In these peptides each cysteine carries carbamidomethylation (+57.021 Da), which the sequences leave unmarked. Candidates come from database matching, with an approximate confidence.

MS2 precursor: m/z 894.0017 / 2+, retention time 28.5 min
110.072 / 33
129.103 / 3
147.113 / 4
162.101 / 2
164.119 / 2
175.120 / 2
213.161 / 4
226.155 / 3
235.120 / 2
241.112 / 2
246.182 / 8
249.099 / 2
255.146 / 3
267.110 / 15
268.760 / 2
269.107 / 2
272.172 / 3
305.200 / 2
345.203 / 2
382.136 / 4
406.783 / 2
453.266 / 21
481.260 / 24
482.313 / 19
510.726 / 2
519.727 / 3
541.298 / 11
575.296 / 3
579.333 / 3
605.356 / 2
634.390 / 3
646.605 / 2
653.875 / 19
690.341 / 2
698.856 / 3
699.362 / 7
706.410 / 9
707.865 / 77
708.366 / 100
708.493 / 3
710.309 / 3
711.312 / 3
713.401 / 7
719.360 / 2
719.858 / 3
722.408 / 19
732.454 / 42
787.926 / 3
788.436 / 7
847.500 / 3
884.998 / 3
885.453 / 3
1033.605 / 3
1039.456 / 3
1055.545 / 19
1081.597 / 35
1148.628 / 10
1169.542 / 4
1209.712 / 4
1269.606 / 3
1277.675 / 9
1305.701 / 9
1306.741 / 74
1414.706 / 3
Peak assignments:
175.120	y1
272.172	y2
482.313	y4
732.454	y6
1081.597	y9
541.298	y9^2
605.356	y10^2
1306.741	y11
653.875	y11^2
722.408	y12^2
787.926	y13^2
213.161	b2
481.260	b4
706.410	b6
1055.545	b9
1305.701	b11
255.146	y2-NH3
713.401	y12-H2O^2
453.266	a4
884.998	precursor-H2O^2
226.155	PK internal
235.120	HP internal
241.112	MH-CO internal
269.107	MH internal
575.296	PKPHD internal
110.072	imm(H)
Best match: VLMHPKPHDHIPLPR (prob. 0.99)
Mods: none
Theoretical neutral mass: 1785.9825 Da
Error: +3.6 ppm
Bond coverage: 9 of 14
Species: Homo sapiens
Order taken from the database: V1-L2, P7-D9, H10-I11, P12-L13

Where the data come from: The biological material was derived from Homo sapiens. Method used for fragmentation: HCD.